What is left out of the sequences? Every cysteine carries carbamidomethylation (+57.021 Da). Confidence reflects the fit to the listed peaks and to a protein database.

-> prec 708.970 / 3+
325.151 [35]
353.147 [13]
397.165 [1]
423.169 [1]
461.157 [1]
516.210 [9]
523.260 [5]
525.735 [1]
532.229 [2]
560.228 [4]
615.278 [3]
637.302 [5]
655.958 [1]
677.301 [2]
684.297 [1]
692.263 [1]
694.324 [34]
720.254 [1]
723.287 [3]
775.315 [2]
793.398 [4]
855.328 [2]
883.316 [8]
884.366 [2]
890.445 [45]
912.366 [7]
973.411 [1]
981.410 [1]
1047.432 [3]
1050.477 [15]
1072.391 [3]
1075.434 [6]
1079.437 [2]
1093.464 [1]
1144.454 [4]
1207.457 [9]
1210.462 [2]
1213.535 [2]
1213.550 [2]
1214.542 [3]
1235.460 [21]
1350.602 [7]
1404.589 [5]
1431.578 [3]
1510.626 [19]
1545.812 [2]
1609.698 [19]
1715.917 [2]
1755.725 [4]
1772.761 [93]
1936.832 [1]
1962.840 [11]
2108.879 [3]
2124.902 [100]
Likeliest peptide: (+26)-YYYVCHYCPVGNYQGR
ID confidence: moderate, 70%
Ion assignments:
- y(4), 523.260
- y(5), 637.302
- y(6), 694.324
- y(7), 793.398
- y(8), 890.445
- y(9), 1050.477
- y(9)^2, 525.735
- y(10), 1213.535
- y(11), 1350.602
- y(12), 1510.626
- y(13), 1609.698
- y(14), 1772.761
- b(2), 353.147
- b(3), 516.210
- b(4), 615.278
- b(5), 775.315
- b(6), 912.366
- b(7), 1075.434
- b(8), 1235.460
- b(10), 1431.578
- y(6)-NH3, 677.301
- y(14)-NH3, 1755.725
- a(2), 325.151
- a(6), 884.366
- a(7), 1047.432
- a(8), 1207.457
- parent, 2124.902
- internal VCH, 397.165
- internal YVC, 423.169
- internal CHY, 461.157
- internal YVCH, 560.228
- y(10) isotope, 1214.542

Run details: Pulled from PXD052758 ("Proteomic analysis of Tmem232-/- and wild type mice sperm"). The analysed material came from Mus musculus. The sample: material: sperm from caudal epididymis; time: 8 weeks old; multiplexed genotypes: Tmem232 knockout and wild type. Proteins were cut into peptides with trypsin. Tandem mass spectra were obtained on timsTOF Pro. These are deconvoluted peaks, so an ion of higher charge, the precursor included, can appear at its 1+ m/z.